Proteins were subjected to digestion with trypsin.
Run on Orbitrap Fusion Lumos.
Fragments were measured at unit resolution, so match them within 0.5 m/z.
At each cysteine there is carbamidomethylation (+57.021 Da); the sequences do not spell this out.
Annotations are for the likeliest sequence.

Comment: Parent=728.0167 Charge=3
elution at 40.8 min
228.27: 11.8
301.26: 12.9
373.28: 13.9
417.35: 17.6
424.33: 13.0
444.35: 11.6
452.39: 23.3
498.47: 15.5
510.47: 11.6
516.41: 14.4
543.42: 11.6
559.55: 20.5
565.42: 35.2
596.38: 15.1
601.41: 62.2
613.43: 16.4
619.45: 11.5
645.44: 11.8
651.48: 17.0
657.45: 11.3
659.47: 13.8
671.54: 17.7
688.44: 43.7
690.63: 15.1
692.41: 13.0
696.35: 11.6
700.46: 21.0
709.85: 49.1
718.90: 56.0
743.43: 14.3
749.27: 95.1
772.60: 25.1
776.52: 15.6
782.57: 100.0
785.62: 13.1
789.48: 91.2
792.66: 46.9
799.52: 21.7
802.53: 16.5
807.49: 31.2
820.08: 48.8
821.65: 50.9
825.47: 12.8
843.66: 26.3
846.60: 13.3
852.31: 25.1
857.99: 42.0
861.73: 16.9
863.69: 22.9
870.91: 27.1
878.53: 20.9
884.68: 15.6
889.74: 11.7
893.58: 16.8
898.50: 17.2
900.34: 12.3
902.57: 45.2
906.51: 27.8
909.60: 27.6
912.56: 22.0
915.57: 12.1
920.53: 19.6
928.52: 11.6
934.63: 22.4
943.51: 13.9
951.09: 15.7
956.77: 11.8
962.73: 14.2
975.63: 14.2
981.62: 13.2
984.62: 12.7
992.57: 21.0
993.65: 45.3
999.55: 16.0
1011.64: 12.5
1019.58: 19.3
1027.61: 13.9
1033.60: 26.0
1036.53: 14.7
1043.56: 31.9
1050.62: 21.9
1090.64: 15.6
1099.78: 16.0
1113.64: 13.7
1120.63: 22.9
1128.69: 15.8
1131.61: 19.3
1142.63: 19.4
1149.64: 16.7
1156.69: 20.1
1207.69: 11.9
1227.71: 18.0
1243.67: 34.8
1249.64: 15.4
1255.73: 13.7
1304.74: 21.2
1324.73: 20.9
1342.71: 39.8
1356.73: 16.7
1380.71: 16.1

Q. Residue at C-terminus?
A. Arginine, written R.

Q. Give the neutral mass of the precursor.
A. 2181.028 Da [(m/z − 1.00728) × 3].

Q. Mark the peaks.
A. 301.26 = y5^2; 373.28 = y3; 424.33 = b5-18; 543.42 = b6; 601.41 = y5; 671.54 = b7; 688.44 = y6; 782.57 = b15-18^2; 789.48 = y7; 802.53 = b8; 870.91 = y15^2; 902.57 = y8; 906.51 = y16^2; 915.57 = b9-18; 1033.60 = y9; 1120.63 = y10; 1131.61 = b11-18; 1149.64 = b11; 1249.64 = y11; 1380.71 = y12

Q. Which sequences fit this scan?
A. GVITATQMMESMITSPMPTR [0.99]

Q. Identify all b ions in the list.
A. b6, b7, b8 and b11.